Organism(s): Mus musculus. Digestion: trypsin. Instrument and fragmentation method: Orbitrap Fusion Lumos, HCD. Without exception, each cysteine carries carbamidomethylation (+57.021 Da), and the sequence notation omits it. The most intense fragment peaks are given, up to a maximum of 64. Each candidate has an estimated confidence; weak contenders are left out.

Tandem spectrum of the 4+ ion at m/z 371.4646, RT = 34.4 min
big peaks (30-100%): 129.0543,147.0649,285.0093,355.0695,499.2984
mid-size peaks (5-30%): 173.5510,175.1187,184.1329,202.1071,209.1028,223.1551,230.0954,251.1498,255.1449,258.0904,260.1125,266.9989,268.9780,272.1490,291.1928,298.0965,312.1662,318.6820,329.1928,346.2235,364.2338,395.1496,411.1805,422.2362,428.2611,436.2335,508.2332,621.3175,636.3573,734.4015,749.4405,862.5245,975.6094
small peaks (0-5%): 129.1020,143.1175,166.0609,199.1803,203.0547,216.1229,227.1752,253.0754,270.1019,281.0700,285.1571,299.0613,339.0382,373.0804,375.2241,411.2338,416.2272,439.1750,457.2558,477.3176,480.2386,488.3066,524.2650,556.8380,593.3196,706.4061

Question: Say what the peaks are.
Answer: 175.1187 -> y1, 255.1449 -> y2-NH3, 312.1662 -> y3-NH3, 318.6820 -> y6++, 329.1928 -> y3, 364.2338 -> HLI internal, 375.2241 -> y7++, 395.1496 -> PCH internal, 411.1805 -> CHL internal, 411.2338 -> y4-NH3, 428.2611 -> y4, 457.2558 -> y12+++, 477.3176 -> HLII internal, 480.2386 -> a4, 488.3066 -> y9++, 499.2984 -> y5, 508.2332 -> b4, 524.2650 -> CHLI internal, 556.8380 -> y10++, 593.3196 -> a5, 621.3175 -> b5, 636.3573 -> y6, 706.4061 -> a6, 734.4015 -> b6, 749.4405 -> y7, 862.5245 -> y8, 975.6094 -> y9

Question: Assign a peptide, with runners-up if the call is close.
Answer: LPCHLIIHAVGPR 99%

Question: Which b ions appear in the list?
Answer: b4, b5 and b6.